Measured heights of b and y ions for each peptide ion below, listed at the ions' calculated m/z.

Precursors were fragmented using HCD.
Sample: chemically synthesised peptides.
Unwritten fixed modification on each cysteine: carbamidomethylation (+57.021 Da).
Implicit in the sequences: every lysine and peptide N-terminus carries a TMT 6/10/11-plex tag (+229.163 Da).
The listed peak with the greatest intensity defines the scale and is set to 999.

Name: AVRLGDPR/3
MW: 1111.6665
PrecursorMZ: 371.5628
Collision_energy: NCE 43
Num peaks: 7
175.119 859 y1
272.172 999 y2
278.692 140 b3++
301.207 220 b1
363.745 30 b5++
400.276 120 b2
421.258 70 b6++

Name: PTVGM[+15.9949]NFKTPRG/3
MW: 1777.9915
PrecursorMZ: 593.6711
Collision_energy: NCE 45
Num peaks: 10
329.193 999 y3
428.271 779 b2
430.241 190 y4
467.787 80 y6++
524.809 310 y7++
527.339 480 b3
584.361 709 b4
787.499 110 y5
934.567 80 y6
1048.610 140 y7

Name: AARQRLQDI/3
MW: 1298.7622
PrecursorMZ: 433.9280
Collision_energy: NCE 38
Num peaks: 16
132.102 466 y1
247.129 266 y2
264.676 422 b3++
301.207 378 b1
328.706 133 b4++
372.244 378 b2
375.187 22 y3
406.756 155 b5++
463.298 999 b6++
500.288 67 y8++
527.328 133 b7++
528.346 111 b3
584.841 44 b8++
644.373 44 y5
656.404 67 b4
772.431 89 y6

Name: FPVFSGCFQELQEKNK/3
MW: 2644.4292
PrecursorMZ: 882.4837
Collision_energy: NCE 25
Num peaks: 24
376.276 30 y1
377.239 490 b1
424.292 90 y3++
488.813 20 y4++
490.319 60 y2
552.843 30 y5++
573.360 30 b3
609.385 80 y6++
673.906 20 y7++
720.428 50 b4
807.460 20 b5
811.469 20 y9++
919.995 40 y11++
963.511 50 y12++
976.619 60 y4
1024.512 30 b7
1037.046 90 y13++
1078.566 60 b14++
1104.678 50 y5
1135.106 919 y15++
1135.588 999 b15++
1217.762 20 y6
1428.682 30 b10
1798.867 20 b13